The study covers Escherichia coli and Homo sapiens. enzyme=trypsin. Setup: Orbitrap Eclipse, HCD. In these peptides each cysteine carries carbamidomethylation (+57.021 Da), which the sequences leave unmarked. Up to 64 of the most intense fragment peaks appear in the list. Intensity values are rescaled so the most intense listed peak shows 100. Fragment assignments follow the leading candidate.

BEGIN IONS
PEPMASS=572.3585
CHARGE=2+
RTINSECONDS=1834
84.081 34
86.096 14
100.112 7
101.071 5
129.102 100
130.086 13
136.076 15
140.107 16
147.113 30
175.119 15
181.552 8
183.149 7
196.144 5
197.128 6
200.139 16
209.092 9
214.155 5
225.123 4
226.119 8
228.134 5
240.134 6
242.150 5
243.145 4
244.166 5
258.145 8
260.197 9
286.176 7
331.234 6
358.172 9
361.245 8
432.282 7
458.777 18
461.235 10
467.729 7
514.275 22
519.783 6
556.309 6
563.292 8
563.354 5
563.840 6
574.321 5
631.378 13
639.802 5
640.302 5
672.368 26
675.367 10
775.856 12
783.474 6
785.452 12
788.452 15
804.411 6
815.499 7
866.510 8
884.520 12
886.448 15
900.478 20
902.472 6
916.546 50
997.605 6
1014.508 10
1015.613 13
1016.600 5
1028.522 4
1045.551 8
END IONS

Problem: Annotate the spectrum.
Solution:
147.113 → y1 +K
260.197 → y2 +I
361.245 → y3 +T
631.378 → y6 +GNV
815.499 → y7 +K(prop)
916.546 → y8 +T
458.777 → y8^2
1015.613 → y9 +V
783.474 → b7
884.520 → b8 +T
997.605 → b9 +I
129.102 → y1-18
130.086 → y1-17
866.510 → b8-18
563.354 → precursor-18^2
563.840 → precursor-17^2
84.081 → imm(K-17)
86.096 → imm(L/I)

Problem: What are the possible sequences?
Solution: KVTK(prop)GNVTIK [90%]

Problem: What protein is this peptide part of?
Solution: ADP-ribosylation factor-like protein 8B (ARL8B, Q9NVJ2, Homo sapiens), residues 59 to 68.

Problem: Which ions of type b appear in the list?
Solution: b7, b8 and b9.

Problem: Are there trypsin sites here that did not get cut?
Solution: Cleavage did not occur after K1; the total is 1.

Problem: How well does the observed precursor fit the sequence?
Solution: Compared with the calculated m/z (572.3584), the error amounts to +0.1 ppm.